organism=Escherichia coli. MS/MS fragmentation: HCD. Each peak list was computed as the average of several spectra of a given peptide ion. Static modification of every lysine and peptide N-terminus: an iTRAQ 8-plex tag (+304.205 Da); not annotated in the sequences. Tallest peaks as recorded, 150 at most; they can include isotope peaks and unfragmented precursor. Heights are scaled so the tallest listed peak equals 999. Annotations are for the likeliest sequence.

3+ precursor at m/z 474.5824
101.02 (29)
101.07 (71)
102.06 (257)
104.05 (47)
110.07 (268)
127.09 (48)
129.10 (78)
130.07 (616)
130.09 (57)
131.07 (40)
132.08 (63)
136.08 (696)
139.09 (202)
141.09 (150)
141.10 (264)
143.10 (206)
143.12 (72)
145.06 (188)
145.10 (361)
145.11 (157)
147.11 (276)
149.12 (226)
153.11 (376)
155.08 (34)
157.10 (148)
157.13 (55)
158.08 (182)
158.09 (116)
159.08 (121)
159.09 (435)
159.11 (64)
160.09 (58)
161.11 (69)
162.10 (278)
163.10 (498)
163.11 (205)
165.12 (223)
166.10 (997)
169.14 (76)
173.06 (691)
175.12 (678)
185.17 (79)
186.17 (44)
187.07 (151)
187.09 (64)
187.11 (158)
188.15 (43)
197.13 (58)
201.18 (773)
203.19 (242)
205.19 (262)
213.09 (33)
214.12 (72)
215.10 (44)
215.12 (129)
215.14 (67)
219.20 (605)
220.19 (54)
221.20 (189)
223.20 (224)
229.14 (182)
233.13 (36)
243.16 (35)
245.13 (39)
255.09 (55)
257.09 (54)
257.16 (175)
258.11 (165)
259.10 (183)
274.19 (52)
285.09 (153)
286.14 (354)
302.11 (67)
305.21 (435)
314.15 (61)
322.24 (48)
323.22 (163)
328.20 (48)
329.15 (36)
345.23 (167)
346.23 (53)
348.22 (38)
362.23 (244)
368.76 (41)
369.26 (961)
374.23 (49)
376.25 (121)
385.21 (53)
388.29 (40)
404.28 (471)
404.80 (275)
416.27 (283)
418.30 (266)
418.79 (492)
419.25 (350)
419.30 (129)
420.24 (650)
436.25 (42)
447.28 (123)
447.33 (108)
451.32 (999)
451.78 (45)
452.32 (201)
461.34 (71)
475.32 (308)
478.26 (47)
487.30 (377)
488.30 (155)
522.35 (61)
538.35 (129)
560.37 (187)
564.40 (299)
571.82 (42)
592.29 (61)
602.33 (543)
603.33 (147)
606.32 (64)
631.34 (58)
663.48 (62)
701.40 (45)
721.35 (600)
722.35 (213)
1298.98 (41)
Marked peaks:
  175.12 y1
  274.19 y2
  345.23 y3
  416.27 y4
  487.30 y5
  602.33 y6
  701.40 y7
  420.24 b1
  606.32 b2
  721.35 b3
  158.09 y1-NH3
  257.16 y2-NH3
  328.20 y3-NH3
  159.09 immonium W
  305.21 cleaved tag
  346.23 y3 iso1
  488.30 y5 iso1
  603.33 y6 iso1
  722.35 b3 iso1
First choice: DWDVN[+0.9840]AAAVR
Conf.: 99%
Mods: deamidation on N5
Molecular formula: C55[13C]7H96N17[15N]O20
Explained intensity: 21%
Cleavages seen: 9 of 9
Species: Escherichia coli